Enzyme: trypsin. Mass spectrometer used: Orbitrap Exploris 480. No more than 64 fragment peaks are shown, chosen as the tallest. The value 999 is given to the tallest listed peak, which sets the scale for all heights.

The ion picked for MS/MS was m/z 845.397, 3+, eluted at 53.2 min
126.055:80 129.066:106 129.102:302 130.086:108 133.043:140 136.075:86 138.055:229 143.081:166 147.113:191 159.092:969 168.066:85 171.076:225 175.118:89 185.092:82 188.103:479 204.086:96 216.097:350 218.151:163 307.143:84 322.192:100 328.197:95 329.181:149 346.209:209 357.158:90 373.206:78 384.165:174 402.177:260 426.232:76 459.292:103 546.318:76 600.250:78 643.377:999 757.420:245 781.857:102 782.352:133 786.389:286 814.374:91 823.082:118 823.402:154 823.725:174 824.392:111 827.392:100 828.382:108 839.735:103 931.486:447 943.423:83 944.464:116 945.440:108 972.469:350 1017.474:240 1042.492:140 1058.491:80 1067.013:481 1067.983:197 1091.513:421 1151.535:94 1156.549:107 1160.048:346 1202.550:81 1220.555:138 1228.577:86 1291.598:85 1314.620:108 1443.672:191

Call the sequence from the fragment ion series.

The precursor is at m/z 845.397, its charge is 3+, and its neutral mass is 2533.169 Da.

Reading the y ions from the C-terminus, with water plus a proton (19.018) as the start:
y1 147.113: +128.095 = K
y2 218.151: +71.038 = A
y3 346.209: +128.058 = Q
y4 459.292: +113.083 = L/I
y5 546.318: +87.026 = S
y6 643.377: +97.059 = P
y7 757.420: +114.043 = N
y9 931.486: +174.066 = possibly S + S
y10 1091.513: +160.027 = C(+57.02)
y11 1220.555: +129.042 = E
y12 1291.598: +71.043 = A
Remainder from the last y ion to MH+: 1242.58 = unidentified residues

Stepping through the b ions from the N-terminus, beginning from a proton (1.007):
b2 216.097: +215.090 = possibly N + T, or Q + S
b3 402.177: +186.080 = W
b ion 786.389: +384.212 = unidentified residues
b ion 972.469: +186.080 = W
b ion 1156.549: +184.080 = possibly P + S
b ion 1314.620: +158.071 = possibly A + S, or G + T
b ion 1443.672: +129.052 = E

Joining the ladders at b 1156.549 and y 1291.598: 87.04 = S

These singly charged ions give only part of the sequence: [215.090]W[384.212]W[184.080]SAEC(+57.02)[174.066]NPSLQAK. Leu and Ile weigh the same, so both are written L.

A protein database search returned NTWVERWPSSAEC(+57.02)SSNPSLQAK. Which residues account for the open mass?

NT weighs 215.091, for the gap of 215.090.
VER weighs 384.212, for the gap of 384.212.
PS weighs 184.085, for the gap of 184.080.
SS weighs 174.064, for the gap of 174.066.
Total: 2533.166 Da calculated, 2533.169 Da from the precursor.

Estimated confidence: confident, 99%
Peak annotations: y1 147.11 | y2 218.15 | y3 346.21 | y4 459.29 | y5 546.32 | y6 643.38 | y6 2+ 322.19 | y7 757.42 | y9 931.49 | y10 1091.51 | y11 1220.56 | y12 1291.60 | y15 2+ 781.86 | y18 2+ 1017.47 | y19 2+ 1067.01 | y20 2+ 1160.05 | b2 216.10 | b3 402.18 | b6 786.39 | b7 972.47 | b9 1156.55 | b11 1314.62 | b12 1443.67 | y1-H2O 129.10 | y1-NH3 130.09 | y3-H2O 328.20 | y3-NH3 329.18 | y11-H2O 1202.55 | y19-NH3 2+ 1058.49 | y20-NH3 2+ 1151.54 | b3-H2O 384.17 | a2 188.10 | PS internal 185.09 | PSLQ internal 426.23 | Imm-C(cam) 133.04 | Imm-W 159.09 | y15 2+ 13C 782.35